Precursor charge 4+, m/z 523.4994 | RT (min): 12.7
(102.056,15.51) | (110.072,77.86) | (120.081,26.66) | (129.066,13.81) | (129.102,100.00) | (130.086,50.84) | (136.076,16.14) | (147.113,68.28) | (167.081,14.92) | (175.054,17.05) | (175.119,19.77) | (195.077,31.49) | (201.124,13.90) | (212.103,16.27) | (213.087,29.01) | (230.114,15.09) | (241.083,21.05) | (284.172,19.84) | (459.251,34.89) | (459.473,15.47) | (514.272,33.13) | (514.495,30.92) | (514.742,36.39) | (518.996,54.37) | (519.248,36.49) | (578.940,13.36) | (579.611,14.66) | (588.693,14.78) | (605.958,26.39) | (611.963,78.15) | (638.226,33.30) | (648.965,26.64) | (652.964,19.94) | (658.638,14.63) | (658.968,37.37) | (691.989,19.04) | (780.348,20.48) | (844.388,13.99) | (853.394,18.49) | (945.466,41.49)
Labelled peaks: {"imm E": 102.056, "y1-H2O": 129.102, "y1-NH3": 130.086, "y1": 147.113, "y7 2+": 459.251, "prec-NH3 4+": 519.248, "y14 3+": 578.940, "y15 3+": 611.963}
Candidate sequences:
1. SVAVSDEEEVEEEAERRK, 0.55
2. MASLDLPYRC[+57.0215]PRC[+57.0215]GEHK picked at isotope +1, 0.10
Another sequence also explains some of the peaks.

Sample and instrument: Biological source: Homo sapiens. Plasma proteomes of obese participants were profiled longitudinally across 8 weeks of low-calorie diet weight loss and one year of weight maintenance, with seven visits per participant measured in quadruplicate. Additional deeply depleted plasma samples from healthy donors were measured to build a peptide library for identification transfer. Enzymatic digestion was performed using trypsin. The method of fragmentation was HCD.